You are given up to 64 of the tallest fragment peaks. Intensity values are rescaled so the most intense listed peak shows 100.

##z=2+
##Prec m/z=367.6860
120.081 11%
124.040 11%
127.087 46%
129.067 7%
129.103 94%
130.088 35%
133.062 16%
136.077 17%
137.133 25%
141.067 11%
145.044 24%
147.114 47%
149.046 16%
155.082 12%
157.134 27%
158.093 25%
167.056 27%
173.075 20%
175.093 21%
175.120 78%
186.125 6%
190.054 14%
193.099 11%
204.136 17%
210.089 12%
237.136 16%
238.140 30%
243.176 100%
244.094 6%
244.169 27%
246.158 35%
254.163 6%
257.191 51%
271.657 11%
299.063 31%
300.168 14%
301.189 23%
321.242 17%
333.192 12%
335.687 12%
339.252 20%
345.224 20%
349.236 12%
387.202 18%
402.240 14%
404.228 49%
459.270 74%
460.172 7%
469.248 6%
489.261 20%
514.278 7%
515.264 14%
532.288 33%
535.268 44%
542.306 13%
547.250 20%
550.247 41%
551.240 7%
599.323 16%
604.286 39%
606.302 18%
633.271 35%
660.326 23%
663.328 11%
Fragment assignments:
129.07,b2
158.09,y1-NH3
175.12,y1
246.16,y2
335.69,precursor-CH4SO++
345.22,y3
459.27,y4
542.31,y5-CH4SO
606.30,y5
663.33,y6
Leading candidate: AGM[Oxidation]NVAR
Reliability: 0.99
PTMs: oxidation on M3 | Chemical formula: C28H51N11O10S | Theoretical neutral mass: 733.3541 Da | Matched intensity: 19% | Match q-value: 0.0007 | Neutral mass: 733.357 Da

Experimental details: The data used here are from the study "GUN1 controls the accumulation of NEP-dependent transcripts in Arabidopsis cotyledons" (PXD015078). Organism: Arabidopsis thaliana. Recorded for this sample: strain: Col-0; genotype: wild type; material: seedlings (cotyledons); treatment: lincomycin; time: 6 days after sowing; extract: soluble protein fraction. The proteins had been digested by trypsin. Mass spectrometer: Q Exactive.